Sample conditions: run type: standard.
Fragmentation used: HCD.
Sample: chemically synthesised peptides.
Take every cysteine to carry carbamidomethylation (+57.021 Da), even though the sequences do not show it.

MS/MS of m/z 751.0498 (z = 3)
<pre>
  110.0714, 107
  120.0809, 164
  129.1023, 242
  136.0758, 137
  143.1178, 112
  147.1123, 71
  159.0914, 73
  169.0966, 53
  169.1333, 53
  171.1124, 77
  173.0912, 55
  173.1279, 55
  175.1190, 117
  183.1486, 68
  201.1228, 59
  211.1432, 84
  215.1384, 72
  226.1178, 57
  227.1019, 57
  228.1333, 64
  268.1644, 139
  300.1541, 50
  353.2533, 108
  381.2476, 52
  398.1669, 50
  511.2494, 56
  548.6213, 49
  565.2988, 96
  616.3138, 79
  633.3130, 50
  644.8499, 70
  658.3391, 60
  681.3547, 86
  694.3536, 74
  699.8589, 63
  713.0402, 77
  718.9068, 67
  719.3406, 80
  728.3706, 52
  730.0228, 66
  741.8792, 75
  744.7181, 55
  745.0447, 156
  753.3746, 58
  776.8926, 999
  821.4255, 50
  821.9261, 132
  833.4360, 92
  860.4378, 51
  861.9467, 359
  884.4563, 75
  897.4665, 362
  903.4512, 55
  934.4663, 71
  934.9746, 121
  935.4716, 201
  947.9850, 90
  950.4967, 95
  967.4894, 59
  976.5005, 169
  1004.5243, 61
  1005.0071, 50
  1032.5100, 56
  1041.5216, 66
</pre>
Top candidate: GLEGTAGLPGPPGPRGFQGMAGAR (probable)
Monoisotopic mass: 2250.1328 Da | Mass error: -2.3 ppm | Bonds covered: 11 of 23
Ions assigned: 120.0809 = imm(F) | 143.1178 = a2 | 171.1124 = b2 | 173.0912 = int TA | 175.1190 = y1 | 183.1486 = int LP-CO | 211.1432 = int LP | 268.1644 = int GLP | 300.1541 = b3 | 511.2494 = b6-H2O | 681.3547 = b8-H2O | 694.3536 = y22+++ | 699.8589 = y14++ | 728.3706 = y15++ | 745.0447 = parent-H2O+++ | 776.8926 = y16++ | 833.4360 = y17++ | 861.9467 = y18++ | 897.4665 = y19++ | 947.9850 = y20++ | 950.4967 = b11 | 967.4894 = y21-H2O++ | 976.5005 = y21++ | 1032.5100 = y22-NH3++